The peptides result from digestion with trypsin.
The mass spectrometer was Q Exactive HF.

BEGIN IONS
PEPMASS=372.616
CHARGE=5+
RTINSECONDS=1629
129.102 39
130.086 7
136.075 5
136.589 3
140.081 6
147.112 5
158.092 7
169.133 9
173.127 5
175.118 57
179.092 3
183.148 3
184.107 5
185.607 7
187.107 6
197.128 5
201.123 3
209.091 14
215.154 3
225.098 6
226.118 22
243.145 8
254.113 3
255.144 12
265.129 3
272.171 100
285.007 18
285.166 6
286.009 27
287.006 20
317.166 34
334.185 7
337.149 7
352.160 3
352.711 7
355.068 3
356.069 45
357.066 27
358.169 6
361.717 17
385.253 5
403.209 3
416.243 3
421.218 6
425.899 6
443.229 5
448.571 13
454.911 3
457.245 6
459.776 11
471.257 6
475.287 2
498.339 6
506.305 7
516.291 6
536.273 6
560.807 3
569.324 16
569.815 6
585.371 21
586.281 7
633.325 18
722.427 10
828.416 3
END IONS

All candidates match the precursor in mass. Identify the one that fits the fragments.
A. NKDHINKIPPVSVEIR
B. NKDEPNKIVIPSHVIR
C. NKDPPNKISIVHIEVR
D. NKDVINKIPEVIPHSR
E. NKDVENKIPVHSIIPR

Chosen: E (NKDVENKIPVHSIIPR). Per candidate, the matched b and y ions number 3 for A, 3 for B, 3 for C, 4 for D and 16 for E.

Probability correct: 99%
Assignments: [(272.171, "y2"), (175.118, "y1"), (226.118, "b2-NH3"), (585.371, "y5"), (361.717, "y6++"), (569.324, "b10++"), (255.144, "y2-NH3"), (459.776, "y8++"), (722.427, "y6"), (169.133, "int(PV-CO)"), (243.145, "b2"), (586.281, "b5"), (158.092, "y1-NH3"), (334.185, "int(PVH)"), (352.711, "y6-H2O++"), (457.245, "b4"), (421.218, "int(PVHS)"), (471.257, "b8++"), (225.098, "int(HS)"), (498.339, "y4"), (358.169, "b3"), (197.128, "int(PV)"), (385.253, "y3"), (173.127, "int(SI-CO)"), (201.123, "int(SI)"), (828.416, "b7"), (560.807, "b10-NH3++"), (136.589, "y2++")]